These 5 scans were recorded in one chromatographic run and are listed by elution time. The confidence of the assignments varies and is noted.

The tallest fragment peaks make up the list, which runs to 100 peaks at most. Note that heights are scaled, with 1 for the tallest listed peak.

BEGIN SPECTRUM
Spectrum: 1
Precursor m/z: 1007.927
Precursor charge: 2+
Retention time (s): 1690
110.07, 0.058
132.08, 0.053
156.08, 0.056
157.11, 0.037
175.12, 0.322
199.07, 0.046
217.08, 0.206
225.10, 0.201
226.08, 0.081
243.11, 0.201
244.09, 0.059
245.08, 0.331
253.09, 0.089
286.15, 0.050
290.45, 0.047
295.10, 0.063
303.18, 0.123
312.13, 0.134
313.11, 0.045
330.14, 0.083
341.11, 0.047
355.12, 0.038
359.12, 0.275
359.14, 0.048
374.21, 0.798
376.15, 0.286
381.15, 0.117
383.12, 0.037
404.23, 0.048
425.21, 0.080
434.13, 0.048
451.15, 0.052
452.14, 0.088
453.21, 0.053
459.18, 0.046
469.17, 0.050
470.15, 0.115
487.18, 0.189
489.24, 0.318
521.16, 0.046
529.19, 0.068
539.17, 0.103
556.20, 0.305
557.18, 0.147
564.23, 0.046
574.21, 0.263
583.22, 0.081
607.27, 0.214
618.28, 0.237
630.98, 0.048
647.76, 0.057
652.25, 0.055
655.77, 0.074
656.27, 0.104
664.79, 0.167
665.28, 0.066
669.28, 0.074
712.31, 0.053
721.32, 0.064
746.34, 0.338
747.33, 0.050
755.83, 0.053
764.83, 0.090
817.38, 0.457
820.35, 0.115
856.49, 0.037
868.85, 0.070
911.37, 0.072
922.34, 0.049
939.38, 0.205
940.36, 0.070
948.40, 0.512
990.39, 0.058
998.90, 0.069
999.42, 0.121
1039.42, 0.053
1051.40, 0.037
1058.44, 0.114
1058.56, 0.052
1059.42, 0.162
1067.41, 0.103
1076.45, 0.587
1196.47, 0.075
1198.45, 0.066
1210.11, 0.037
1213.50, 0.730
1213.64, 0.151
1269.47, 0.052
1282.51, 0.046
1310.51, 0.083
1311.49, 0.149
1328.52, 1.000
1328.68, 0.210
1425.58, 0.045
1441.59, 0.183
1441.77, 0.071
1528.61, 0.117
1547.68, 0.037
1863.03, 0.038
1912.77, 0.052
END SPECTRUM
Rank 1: DENQSIN[Deamidated]HQMAQEDAQR
Probability correct: 0.99
Chemical formula: C78H123N27O34S; Theoretical neutral mass: 2013.8446 Da; Protein: Annexin A7 (ANXA7, P20073); Location: 332-348; Order taken from the database: D1-E2, Q9-M10
Marked peaks:
H immonium: 110.07
y1-H2O: 157.11
y1: 175.12
a2: 217.08
int(N[Deamidated]H-CO): 225.10
int(EN-H2O): 226.08
int(NQ): 243.11
int(EN): 244.09
b2: 245.08
int(N[Deamidated]H): 253.09
y2-NH3: 286.15
y2: 303.18
int(NQS-H2O): 312.13
int(NQS): 330.14
b3-H2O: 341.11
b3: 359.12
y3: 374.21
int(N[Deamidated]HQ): 381.15
int(SIN[Deamidated]H): 453.21
a4: 459.18
b4-H2O: 469.17
b4-NH3: 470.15
b4: 487.18
y4: 489.24
b5-H2O: 556.20
b5-NH3: 557.18
b5: 574.21
y10++: 607.27
y5: 618.28
y11-H2O++: 655.77
y11-NH3++: 656.27
y11++: 664.79
b6-H2O: 669.28
y6: 746.34
y7: 817.38
b8: 939.38
p-NH3++: 999.42

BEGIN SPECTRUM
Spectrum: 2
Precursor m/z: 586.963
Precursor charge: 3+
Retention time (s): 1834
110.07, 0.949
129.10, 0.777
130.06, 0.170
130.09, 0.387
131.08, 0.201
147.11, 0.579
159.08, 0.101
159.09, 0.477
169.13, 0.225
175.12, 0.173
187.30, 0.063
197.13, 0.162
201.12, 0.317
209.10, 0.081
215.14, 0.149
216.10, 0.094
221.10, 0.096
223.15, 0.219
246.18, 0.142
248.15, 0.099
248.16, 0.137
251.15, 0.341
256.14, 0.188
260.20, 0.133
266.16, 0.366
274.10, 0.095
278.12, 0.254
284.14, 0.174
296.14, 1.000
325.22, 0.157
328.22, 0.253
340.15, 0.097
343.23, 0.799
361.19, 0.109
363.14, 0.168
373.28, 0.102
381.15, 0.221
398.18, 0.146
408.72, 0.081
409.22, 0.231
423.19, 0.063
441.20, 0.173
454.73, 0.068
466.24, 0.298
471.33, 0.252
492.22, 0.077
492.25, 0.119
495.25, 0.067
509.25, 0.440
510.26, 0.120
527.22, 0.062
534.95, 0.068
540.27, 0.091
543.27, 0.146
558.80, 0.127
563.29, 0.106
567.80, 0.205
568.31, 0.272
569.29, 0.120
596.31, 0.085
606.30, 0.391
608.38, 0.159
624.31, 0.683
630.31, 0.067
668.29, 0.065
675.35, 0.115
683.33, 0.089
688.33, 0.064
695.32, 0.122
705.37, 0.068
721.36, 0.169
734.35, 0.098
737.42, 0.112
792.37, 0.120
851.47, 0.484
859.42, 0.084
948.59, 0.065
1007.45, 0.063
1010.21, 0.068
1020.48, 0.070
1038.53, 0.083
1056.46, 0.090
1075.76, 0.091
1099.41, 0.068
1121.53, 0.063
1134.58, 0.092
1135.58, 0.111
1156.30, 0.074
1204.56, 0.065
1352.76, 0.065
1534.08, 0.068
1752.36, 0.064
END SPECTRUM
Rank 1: SAHLTNPWNEHKPVK picked at isotope +1
Probability correct: 0.65
Other possibilities: SAHLTNPWN[Deamidated]EHKPVK (confidence 0.25)
Protein: YTH domain-containing protein 1 (YTHDC1, Q96MU7); Location: 458-472
Marked peaks, taking the likeliest candidate:
H immonium: 110.07
y1-H2O: 129.10
y1-NH3: 130.09
a2: 131.08
y1: 147.11
b2: 159.08
W immonium: 159.09
int(PV-CO): 169.13
int(PV): 197.13
int(AH): 209.10
int(LT): 215.14
int(TN): 216.10
int(HL-CO): 223.15
y2: 246.18
int(HL): 251.15
int(PW-CO): 256.14
int(HK): 266.16
b3-H2O: 278.12
int(PW): 284.14
b3: 296.14
y3-H2O: 325.22
y3: 343.23
int(NEH-H2O): 363.14
int(NEH): 381.15
int(NPW): 398.18
b4: 409.22
int(HLTN): 466.24
y4: 471.33
b5-H2O: 492.25
int(NEHK): 509.25
b5: 510.26
int(PWNE): 527.22
y9-H2O++: 558.80
y9++: 567.80
y9++ M+1: 568.31
b6-H2O: 606.30
y5: 608.38
b6: 624.31
y11++: 675.35
b7: 721.36
y6: 737.42
y7: 851.47

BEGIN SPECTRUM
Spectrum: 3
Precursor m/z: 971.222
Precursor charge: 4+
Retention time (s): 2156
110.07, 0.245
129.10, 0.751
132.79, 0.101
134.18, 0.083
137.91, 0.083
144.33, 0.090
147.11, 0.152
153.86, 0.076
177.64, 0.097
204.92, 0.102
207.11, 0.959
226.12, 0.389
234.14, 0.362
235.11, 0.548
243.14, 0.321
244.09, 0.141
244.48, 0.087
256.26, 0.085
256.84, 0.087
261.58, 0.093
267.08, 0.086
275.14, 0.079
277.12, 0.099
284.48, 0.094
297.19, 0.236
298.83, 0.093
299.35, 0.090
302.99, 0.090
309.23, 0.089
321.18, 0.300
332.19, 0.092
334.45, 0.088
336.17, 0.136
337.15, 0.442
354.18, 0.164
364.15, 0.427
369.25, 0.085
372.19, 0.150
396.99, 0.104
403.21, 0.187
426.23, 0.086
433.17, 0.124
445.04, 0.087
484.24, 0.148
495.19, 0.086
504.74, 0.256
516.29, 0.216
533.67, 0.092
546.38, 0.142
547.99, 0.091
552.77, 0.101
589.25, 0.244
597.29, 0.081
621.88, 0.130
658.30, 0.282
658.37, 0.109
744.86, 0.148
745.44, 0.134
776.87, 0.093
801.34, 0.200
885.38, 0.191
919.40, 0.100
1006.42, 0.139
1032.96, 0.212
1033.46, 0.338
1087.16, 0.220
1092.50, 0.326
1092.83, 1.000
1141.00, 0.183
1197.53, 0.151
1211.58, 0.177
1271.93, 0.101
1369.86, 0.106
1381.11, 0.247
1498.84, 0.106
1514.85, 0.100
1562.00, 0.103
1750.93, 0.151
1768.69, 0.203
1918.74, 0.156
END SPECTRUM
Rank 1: SFENKPPAHIAASHLSEPAKPAHSQN[Deamidated]QSNFSSYSSK
Probability correct: 0.40
Other possibilities: SFENKPPAHIAASHLSEPAKPAHSQ[Deamidated]NQSNFSSYSSK (confidence 0.25); SFENKPPAHIAASHLSEPAKPAHSQNQ[Deamidated]SNFSSYSSK (confidence 0.20); SFENKPPAHIAASHLSEPAKPAHSQNQSN[Deamidated]FSSYSSK (confidence 0.05)
Protein: Tight junction protein 1 (TJP1, Q07157); Location: 1366-1401
Marked peaks, taking the likeliest candidate:
H immonium: 110.07
y1-H2O: 129.10
y1: 147.11
a2: 207.11
y2: 234.14
b2: 235.11
int(PAK): 297.19
y3: 321.18
int(ENK-H2O): 354.18
b3: 364.15
int(ENK): 372.19
int(PPAH): 403.21
int(EPAK): 426.23
y4: 484.24
b9++: 504.74
int(PPAHI): 516.29
b10-NH3++: 552.77
b5-NH3: 589.25
y6: 658.30
y14++: 801.34
y16++: 885.38
y8: 919.40
y19++: 1033.46
y31+++: 1092.83

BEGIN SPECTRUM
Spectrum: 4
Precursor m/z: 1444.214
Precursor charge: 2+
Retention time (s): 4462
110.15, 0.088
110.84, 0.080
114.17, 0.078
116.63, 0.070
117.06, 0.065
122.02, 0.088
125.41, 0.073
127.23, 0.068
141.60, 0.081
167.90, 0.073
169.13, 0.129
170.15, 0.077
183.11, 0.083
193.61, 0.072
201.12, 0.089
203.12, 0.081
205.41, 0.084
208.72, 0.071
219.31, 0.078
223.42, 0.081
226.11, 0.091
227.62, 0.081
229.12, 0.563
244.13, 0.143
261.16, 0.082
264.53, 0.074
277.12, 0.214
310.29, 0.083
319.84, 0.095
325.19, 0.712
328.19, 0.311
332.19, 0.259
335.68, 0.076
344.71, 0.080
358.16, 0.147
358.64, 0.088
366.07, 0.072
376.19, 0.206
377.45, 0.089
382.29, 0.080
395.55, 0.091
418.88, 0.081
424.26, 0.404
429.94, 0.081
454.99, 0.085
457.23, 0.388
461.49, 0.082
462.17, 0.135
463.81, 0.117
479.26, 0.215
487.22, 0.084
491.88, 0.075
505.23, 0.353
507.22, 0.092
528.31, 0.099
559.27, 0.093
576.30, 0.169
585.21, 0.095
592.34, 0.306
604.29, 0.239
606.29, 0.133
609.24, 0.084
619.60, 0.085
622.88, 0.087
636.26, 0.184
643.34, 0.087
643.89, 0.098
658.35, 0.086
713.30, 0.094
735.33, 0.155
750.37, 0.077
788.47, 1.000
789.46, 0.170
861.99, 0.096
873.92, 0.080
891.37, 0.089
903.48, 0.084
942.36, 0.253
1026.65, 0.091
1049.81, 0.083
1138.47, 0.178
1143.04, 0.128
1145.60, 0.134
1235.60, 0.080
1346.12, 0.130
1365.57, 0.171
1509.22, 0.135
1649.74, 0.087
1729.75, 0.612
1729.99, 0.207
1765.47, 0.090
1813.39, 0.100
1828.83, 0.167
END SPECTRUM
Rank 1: VEVEFMPVQVPNDEEKNDPVLFANK
Probability correct: 0.90
Chemical formula: C129H199N31O42S; Theoretical neutral mass: 2886.4110 Da; Protein: Lysophosphatidylcholine acyltransferase 2 (LPCAT2, Q7L5N7); Location: 281-305; Order taken from the database: V1-E2, P7-N17, P19-V20, N24-K25
Marked peaks:
a2: 201.12
b2: 229.12
y2-NH3: 244.13
y2: 261.16
int(PVQ): 325.19
b3: 328.19
y3: 332.19
int(EVE): 358.16
int(VEF): 376.19
int(PVQV): 424.26
b4: 457.23
y4: 479.26
int(EKND): 487.22
int(EVEF): 505.23
int(VEFM): 507.22
int(PVLFA): 528.31
a5: 576.30
int(PNDEE): 585.21
y5: 592.34
b5: 604.29
int(PNDEEK): 713.30
b6: 735.33
y7: 788.47
y8: 903.48

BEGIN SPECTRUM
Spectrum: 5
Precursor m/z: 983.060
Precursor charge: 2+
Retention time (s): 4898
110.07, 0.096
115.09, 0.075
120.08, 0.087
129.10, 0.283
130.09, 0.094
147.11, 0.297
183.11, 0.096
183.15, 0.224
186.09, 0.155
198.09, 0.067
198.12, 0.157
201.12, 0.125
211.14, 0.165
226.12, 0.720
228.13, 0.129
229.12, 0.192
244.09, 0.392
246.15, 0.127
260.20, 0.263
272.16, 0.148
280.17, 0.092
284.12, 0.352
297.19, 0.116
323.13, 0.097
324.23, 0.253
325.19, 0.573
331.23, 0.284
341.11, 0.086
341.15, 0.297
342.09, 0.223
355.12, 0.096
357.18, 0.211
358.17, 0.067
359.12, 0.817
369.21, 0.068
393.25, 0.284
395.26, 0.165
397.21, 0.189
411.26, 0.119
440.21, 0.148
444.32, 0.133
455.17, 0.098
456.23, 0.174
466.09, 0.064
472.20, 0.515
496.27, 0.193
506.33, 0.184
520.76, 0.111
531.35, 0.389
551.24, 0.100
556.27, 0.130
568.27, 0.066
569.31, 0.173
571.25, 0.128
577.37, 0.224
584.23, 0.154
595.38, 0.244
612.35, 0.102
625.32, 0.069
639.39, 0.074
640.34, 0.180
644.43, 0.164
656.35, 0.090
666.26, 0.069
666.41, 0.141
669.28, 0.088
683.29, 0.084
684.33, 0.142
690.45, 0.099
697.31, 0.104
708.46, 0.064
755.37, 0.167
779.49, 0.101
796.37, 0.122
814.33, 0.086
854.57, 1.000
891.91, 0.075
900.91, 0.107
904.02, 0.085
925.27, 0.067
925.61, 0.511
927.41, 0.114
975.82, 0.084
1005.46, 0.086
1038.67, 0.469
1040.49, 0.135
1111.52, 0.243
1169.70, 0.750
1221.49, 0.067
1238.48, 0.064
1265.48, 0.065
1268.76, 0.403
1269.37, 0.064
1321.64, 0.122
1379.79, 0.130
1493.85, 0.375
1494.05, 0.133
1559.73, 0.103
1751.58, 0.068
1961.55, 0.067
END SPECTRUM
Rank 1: IN[Deamidated]QDPQVMLAPLISIALK
Probability correct: 0.80
Other possibilities: INQ[Deamidated]DPQVMLAPLISIALK (confidence 0.20)
Protein: Phosphoglucomutase-1 (PGM1, P36871); Location: 528-545
Marked peaks, taking the likeliest candidate:
y1-H2O: 129.10
y1-NH3: 130.09
y1: 147.11
a2: 201.12
b2: 229.12
y2: 260.20
int(SIA): 272.16
int(PLI): 324.23
int(PQV): 325.19
y3: 331.23
int(QDP): 341.15
b3: 357.18
int(N[Deamidated]QD): 359.12
int(LAPL): 395.26
int(PLIS): 411.26
int(DPQV): 440.21
y4: 444.32
b4-NH3: 455.17
int(PQVM): 456.23
b4: 472.20
y5: 531.35
b5-H2O: 551.24
int(PQVML): 569.31
int(PLISIA): 595.38
y6: 644.43
b7: 796.37
y8: 854.57
y9: 925.61

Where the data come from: Organism of origin: Homo sapiens. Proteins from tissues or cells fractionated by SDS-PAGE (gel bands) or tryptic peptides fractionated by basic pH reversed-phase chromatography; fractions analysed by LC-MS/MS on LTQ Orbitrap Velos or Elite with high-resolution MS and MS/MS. Sample conditions: clinical group: histologically normal; time: adult; material: ovary; extract: basic reversed-phase peptide fractionation; method: basic reversed-phase fractionation, LTQ Orbitrap Elite; fraction: 10. Proteolysis was carried out with trypsin. Fragmentation technique: HCD.